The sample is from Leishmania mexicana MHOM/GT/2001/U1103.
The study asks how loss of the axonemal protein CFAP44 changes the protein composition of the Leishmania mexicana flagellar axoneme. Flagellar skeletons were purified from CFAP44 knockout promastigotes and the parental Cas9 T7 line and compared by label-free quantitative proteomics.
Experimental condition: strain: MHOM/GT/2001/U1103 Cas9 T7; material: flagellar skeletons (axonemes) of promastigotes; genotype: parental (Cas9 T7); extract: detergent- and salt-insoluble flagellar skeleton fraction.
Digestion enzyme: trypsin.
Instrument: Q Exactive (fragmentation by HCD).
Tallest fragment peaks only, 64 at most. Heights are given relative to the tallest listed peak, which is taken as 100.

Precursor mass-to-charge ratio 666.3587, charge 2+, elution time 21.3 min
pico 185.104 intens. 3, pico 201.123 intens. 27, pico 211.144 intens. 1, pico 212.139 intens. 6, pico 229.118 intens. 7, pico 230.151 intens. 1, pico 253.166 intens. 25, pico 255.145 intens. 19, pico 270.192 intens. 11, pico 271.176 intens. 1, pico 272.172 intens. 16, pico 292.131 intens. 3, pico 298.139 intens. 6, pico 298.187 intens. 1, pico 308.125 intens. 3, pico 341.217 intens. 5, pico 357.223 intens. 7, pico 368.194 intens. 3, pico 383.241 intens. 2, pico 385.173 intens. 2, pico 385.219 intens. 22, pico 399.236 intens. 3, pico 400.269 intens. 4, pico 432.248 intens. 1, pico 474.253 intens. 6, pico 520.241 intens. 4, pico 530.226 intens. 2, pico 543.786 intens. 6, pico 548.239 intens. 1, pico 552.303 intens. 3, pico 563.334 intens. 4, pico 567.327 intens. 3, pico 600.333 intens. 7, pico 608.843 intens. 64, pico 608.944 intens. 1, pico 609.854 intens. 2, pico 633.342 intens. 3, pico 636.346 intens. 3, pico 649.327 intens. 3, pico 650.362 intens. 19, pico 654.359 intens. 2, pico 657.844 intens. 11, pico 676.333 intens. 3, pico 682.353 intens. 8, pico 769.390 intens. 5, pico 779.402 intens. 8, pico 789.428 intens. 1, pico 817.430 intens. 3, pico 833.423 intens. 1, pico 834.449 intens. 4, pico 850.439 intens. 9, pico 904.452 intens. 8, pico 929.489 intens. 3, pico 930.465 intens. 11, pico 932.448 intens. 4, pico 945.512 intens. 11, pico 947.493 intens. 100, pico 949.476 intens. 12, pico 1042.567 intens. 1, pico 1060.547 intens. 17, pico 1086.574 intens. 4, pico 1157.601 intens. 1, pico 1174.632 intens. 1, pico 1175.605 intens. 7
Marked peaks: {"272.17": "y_2+", "400.27": "y_3+", "563.33": "y_4+", "650.36": "y_5+", "779.40": "y_6+", "850.44": "y_7+", "947.49": "y_8+", "474.25": "y_8++", "552.30": "y_9++", "608.84": "y_10++", "229.12": "b_2+", "385.22": "b_3+", "682.35": "b_6+", "769.39": "b_7+", "932.45": "b_8+", "1060.55": "b_9+", "1157.60": "b_10+", "255.15": "y_2-NH3+", "383.24": "y_3-NH3+", "633.34": "y_5-NH3+", "833.42": "y_7-NH3+", "929.49": "y_8-H2O+", "930.47": "y_8-NH3+", "1086.57": "y_9-NH3+", "543.79": "y_9-NH3++", "600.33": "y_10-NH3++", "368.19": "b_3-NH3+", "201.12": "a_2+", "357.22": "a_3+", "654.36": "a_6+", "904.45": "a_8+", "657.84": "p-NH3++", "270.19": "internal LR", "298.14": "internal PAE", "385.17": "internal PAES", "548.24": "internal PAESY", "676.33": "internal PAESYK"}
Candidate: DLRPAESYKPR
Est. probability: 0.99
Alternatives: nothing close
Modifications: none | Calculated monoisotopic mass: 1330.6993 Da | Explained intensity: 79% | Backbone bonds with an ion: 10 of 10 | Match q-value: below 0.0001 | Protein: STOP axonemal protein (LMXM_24_1980, E9AX44) | Residues: 89-99 | Organism: Leishmania mexicana | Neutral mass: 1330.703 Da